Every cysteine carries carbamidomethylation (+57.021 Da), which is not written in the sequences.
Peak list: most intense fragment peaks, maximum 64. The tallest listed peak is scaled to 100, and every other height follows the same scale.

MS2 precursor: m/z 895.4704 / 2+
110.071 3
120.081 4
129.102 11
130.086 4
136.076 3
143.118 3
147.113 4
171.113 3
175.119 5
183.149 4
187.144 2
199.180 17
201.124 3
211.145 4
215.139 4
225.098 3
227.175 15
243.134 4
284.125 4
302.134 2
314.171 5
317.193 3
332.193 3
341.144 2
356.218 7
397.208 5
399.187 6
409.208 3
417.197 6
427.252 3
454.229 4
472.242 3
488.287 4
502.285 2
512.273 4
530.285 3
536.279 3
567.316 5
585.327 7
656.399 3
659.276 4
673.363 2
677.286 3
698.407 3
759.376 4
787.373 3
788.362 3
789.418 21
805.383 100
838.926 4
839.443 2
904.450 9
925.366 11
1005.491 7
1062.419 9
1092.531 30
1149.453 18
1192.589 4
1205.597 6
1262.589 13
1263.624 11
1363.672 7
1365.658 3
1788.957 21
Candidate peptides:
#1 LLEATGISTVPGS(fo)GFGQK, probability 0.85
Modifications: formylation on S13; Precursor error: +0.3 ppm; Cleavages seen: 12 of 17; Source protein: Alanine aminotransferase 2 (BRADI_1g59220v3, A0A2K2DSF5); Residues: 420-437; Protein's organism: Brachypodium distachyon; Stretches of unproven order: T5-G6, P11-S13, G14-F15, G16-Q17
Explained peaks:
110.071 3 ?
120.081 4 imm F
129.102 11 y1-H2O
130.086 4 y1-NH3
136.076 3 ?
143.118 3 int(GI-CO)
147.113 4 y1
171.113 3 int(GI)
175.119 5 ?
183.149 4 ?
187.144 2 ?
199.180 17 a2
201.124 3 int(IS)
211.145 4 ?
215.139 4 int(LE-CO)
225.098 3 ?
227.175 15 b2
243.134 4 int(LE)
284.125 4 int(EAT-H2O)
302.134 2 int(EAT)
314.171 5 int(LEA)
317.193 3 ?
332.193 3 y3
341.144 2 ?
356.218 7 b3
397.208 5 ?
399.187 6 ?
409.208 3 ?
417.197 6 ?
427.252 3 b4
454.229 4 ?
472.242 3 ?
488.287 4 ?
502.285 2 ?
512.273 4 ?
530.285 3 ?
536.279 3 y5
567.316 5 b6-H2O
585.327 7 b6
656.399 3 ?
659.276 4 ?
673.363 2 ?
677.286 3 ?
698.407 3 b7
759.376 4 ?
787.373 3 y8-H2O
788.362 3 y8-NH3
789.418 21 ?
805.383 100 y8
838.926 4 y17(2+)
839.443 2 ?
904.450 9 y9
925.366 11 ?
1005.491 7 y10
1062.419 9 ?
1092.531 30 y11
1149.453 18 ?
1192.589 4 ?
1205.597 6 y12
1262.589 13 ?
1263.624 11 ?
1363.672 7 y14
1365.658 3 ?
1788.957 21 ?

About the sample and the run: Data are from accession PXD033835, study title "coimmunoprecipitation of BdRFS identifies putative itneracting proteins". This sample is of Brachypodium distachyon origin. Conditions of this sample: material: leaf; health: healthy; extract: co-immunoprecipitation eluate, in-gel trypsin digest. The proteins were cleaved with trypsin. Tandem mass spectra were obtained on Q Exactive HF. Where isotope peaks gave a fragment's charge, it was converted to its singly charged m/z.